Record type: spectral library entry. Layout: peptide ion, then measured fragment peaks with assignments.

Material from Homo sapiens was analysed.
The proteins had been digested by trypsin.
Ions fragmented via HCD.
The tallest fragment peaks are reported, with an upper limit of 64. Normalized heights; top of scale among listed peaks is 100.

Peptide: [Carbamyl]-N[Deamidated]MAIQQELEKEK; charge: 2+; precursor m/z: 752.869
129.1019 24 y1-H2O
130.0859 6 y1-NH3
136.0755 5
147.1126 12 y1
175.1186 9
198.0872 7
208.0709 4
226.0817 10
240.0974 6 internal-QE-H2O
240.1336 12
242.1496 5 internal-IQ
257.1233 3 internal-QQ
258.1074 4 internal-QE
258.1443 15 y2-H2O
272.0695 7 b2-H2O
273.0536 4 b2-NH3
276.1545 9 y2
279.1077 4
290.0798 100 b2
291.0638 3
297.1186 14
303.1437 5
316.0954 7
333.1212 6 a3
343.1061 22 b3-H2O
344.0902 7 b3-NH3
361.1167 56 b3
365.1803 4
369.1398 10
382.2075 6
386.1654 7 internal-QQE
386.2386 3 y3-H2O
404.2491 18 y3
410.2021 7
428.1937 5
446.1499 4
474.2002 11 b4
482.2245 6
499.2485 4 internal-IQQE
507.2646 5 y8-H2O 2+
507.7570 6 y8-NH3 2+
515.2798 4 y4-H2O
533.2911 13 y4
610.2794 4
628.2905 4
646.3748 13 y5
686.4072 29
688.4124 14
711.8660 4
720.8691 6
740.3443 4
775.4169 13 y6
816.4935 5
868.4069 3
885.4601 4 y7-H2O
886.4509 11 y7-NH3
903.4771 17 y7
945.5315 4
996.5016 6
1013.5212 11 y8-H2O
1014.5078 31 y8-NH3
1031.5328 28 y8
1144.6162 18 y9
1215.6526 10 y10
Chance of being right: 99%

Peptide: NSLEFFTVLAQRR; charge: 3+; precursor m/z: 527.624
102.0555 3 imm(E)
112.0872 1 imm(R-NH3)
115.0505 8
120.0810 19 imm(F)
129.0661 7
136.0759 2
139.0499 2
156.0772 5
157.0608 15
167.0447 1
173.1285 14 internal-SL-CO
174.0874 25 a2
175.1189 14 y1
183.1130 4 internal-SL-H2O
184.0716 7 b2-H2O
185.0559 1 b2-NH3
201.1230 4 internal-SL
202.0823 21 b2
211.1077 3
215.1389 3 internal-LE-CO
231.1132 3 internal-FT-H2O
243.1335 7 internal-LE
249.1229 6 internal-FT
251.1022 3
253.1185 5
267.1475 4
269.1613 3
270.1448 4
277.1183 3 internal-EF
279.1454 2
280.1292 3
297.1559 8 b3-H2O
298.1381 6 b3-NH3
312.1552 1
315.1670 8 b3
371.7379 3 y6 2+
378.1831 2
422.2614 10 y7 2+
459.2779 1 y3
486.9312 2
492.9339 3
495.7957 29 y8 2+
506.2667 3
506.6106 7
506.9429 9
510.2689 3
513.2884 7 y4-NH3
560.8176 2 y9-NH3 2+
569.3301 65 y9 2+
624.8456 16 y10-H2O 2+
626.3688 9 y5-NH3
633.8512 100 y10 2+
643.3997 4 y5
690.3930 66 y11 2+
724.9021 4 y12-H2O 2+
725.4319 5
730.3925 3
733.9097 25 y12 2+
734.4100 27 y12 2+ M+1
738.9004 30
826.4912 8 y7-NH3
843.5125 1 y7
973.5570 4 y8-NH3
1092.5680 3
Chance of being right: 99%

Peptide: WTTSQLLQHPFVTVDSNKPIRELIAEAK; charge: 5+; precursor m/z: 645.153
101.0714 25 imm(Q)
110.0716 19 imm(H)
129.1024 24 y1-H2O
130.0652 52
130.0860 21 y1-NH3
132.0809 30
147.1130 15 y1
159.0917 100 imm(W)
161.0924 12
170.0604 25
175.1075 12
200.1395 44 y2-H2O
216.0975 19
218.1502 46 y2
228.1342 47
242.1279 12
242.1503 12
245.1290 12
260.1391 21 a2
271.1066 19
285.1553 47
288.1348 24 b2
329.1809 12 y3-H2O
379.2079 11 internal-LQH
570.3416 20 y10 2+
570.8511 14
627.3525 13
634.9389 11
638.3424 13
641.9474 19
642.1487 18
642.3471 16
655.6190 12
683.1363 18
683.3847 17
709.7360 24 y19 3+
710.0588 24
730.6507 11
734.9165 26 y13 2+
750.9155 15
751.1658 14
755.4173 21 y20 3+
755.7615 17
756.0828 17
768.4604 83
769.9553 16
782.9395 15
792.4373 31 y14 2+
835.7955 22 y22 3+
841.9729 10 y15 2+
842.4741 17 y15 2+ M+1
853.5150 22
854.0142 36
873.4922 31 y23 3+
892.4969 28 y16 2+
899.4896 15
910.5009 15
917.4991 12
942.0239 11 y17 2+
945.2014 14 y25 3+
945.5286 37 y25 3+ M+1
1012.5751 14
1064.1038 28 y19 2+
1133.1255 12
Chance of being right: 99%

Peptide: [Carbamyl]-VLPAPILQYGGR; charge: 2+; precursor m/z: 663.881
93.3525 6
97.9038 6
112.9285 7
115.0869 51 a1
129.1025 7
136.0758 9 imm(Y)
141.1021 58 internal-PA-CO
143.0815 100 b1
160.6234 7
169.0972 47 internal-PA
183.1490 46 internal-LP-CO
191.0821 7
199.1806 28 internal-IL-CO
211.1440 38 internal-LP
227.1752 53 internal-IL
256.1656 14 b2
266.1487 7 internal-PAP
289.1628 9 y3
326.2417 9
404.2267 11
452.2560 44 y8 2+
515.8033 7
580.2801 34 y5
605.1026 8
636.1790 7
693.3656 71 y6
694.3601 10
701.3350 13
759.2850 8
865.3854 10
894.6479 8
903.5052 84 y8
974.5282 15 y9
1071.6016 82 y10
1072.5808 44
Chance of being right: 99%

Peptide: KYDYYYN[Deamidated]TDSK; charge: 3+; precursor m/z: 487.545
100.7881 1
102.0553 3
110.0714 2
119.0493 3
120.0806 10
123.0789 1
129.1021 12 y1-H2O
136.0755 100 imm(Y)
137.1164 6
141.3431 1
145.0065 1
147.1128 3 y1
154.9711 1
155.1272 1
175.1192 2
181.0627 1
182.0815 1
197.1269 2
201.1234 2
207.1120 2
210.0247 2
213.0858 2
216.1332 2 y2-H2O
234.1456 8 y2
247.1434 5
304.1612 2
349.1721 2 y3
430.1908 2
442.1609 2 internal-YDY
450.2194 7 y4
525.2474 2
546.7497 2
548.2218 2 y5-NH3
552.9542 2
565.2474 28 y5
570.2545 9 b4
625.7805 2
639.2859 2
705.3162 3
728.3066 13 y6
733.3155 12 b5
827.3552 2
1498.3042 2
Chance of being right: 99%